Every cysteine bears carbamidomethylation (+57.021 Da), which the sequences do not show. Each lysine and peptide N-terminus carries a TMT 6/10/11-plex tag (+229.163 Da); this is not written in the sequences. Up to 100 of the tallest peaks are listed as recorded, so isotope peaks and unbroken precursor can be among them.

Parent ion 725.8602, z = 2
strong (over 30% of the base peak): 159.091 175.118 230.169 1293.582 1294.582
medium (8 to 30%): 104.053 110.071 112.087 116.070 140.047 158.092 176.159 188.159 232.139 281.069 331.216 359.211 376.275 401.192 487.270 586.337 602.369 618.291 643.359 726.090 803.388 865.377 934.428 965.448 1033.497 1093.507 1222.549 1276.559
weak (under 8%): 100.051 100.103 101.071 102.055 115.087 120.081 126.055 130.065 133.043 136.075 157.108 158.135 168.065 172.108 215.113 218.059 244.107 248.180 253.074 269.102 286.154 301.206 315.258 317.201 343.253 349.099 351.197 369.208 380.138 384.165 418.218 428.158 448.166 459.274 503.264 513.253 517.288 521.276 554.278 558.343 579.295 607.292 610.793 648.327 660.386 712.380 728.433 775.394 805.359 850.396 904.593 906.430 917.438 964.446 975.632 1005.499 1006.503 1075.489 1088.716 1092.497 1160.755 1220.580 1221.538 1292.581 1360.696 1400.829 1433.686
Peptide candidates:
#1 EQVGCMVWGR (99%)
Modifications: only the fixed ones; Calculated monoisotopic mass: 1449.7060 Da; Source protein: Tudor domain-containing protein (NEMVEDRAFT_v1g248107, A7SYL7); Organism: Nematostella vectensis
Peak labels:
175.118,y1
232.139,y2
418.218,y3
517.288,y4
648.327,y5
865.377,y7
964.446,y8
1092.497,y9
359.211,b1
487.270,b2
586.337,b3
643.359,b4
803.388,b5
934.428,b6
1033.497,b7
157.108,y1-H2O
158.092,y1-NH3
215.113,y2-NH3
401.192,y3-NH3
331.216,a1
459.274,a2
558.343,a3
775.394,a5
906.430,a6
1005.499,a7
349.099,internal GCM
448.166,internal VGCM
101.071,imm Q
102.055,imm E
104.053,imm M
112.087,imm R-NH3
133.043,imm C(cam)
159.091,imm W
230.169,cleaved tag

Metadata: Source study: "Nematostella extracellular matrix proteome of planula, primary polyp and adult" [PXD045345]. Sample source (organism): Nematostella vectensis. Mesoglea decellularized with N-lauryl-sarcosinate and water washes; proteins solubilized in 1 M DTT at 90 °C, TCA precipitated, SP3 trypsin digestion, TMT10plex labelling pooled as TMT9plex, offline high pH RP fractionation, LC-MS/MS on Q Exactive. Sample conditions: material: decellularized mesoglea (extracellular matrix). Proteolysis: trypsin. Spectrometer: Q Exactive.